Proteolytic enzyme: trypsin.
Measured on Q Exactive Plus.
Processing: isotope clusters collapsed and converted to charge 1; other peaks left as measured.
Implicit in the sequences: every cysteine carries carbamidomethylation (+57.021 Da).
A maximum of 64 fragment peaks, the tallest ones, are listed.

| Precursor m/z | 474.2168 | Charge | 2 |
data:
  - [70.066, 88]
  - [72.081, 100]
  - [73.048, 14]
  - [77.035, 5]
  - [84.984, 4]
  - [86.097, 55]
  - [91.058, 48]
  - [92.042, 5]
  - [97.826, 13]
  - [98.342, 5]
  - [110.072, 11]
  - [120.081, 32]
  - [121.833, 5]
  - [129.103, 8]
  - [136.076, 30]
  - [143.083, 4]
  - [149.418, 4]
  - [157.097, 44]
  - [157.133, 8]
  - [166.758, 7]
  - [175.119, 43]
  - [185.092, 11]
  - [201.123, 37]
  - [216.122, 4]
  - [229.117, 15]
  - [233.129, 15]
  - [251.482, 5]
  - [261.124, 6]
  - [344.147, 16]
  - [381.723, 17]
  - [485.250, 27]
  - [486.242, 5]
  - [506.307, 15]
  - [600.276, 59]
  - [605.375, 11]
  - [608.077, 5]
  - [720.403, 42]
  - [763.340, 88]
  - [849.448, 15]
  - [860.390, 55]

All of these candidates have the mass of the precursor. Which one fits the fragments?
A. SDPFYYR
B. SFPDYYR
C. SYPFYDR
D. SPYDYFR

The answer is SPYDYFR, option D. How many b and y ions match? 2 for A, 2 for B, 3 for C and 6 for D.

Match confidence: very high, 99%
Annotation: 70.066 = imm(P), 763.340 = y5, 600.276 = y4, 860.390 = y6, 157.097 = a2, 175.119 = y1, 120.081 = imm(F), 136.076 = imm(Y), 485.250 = y3, 233.129 = int(PY-CO), 185.092 = b2, 261.124 = int(PY)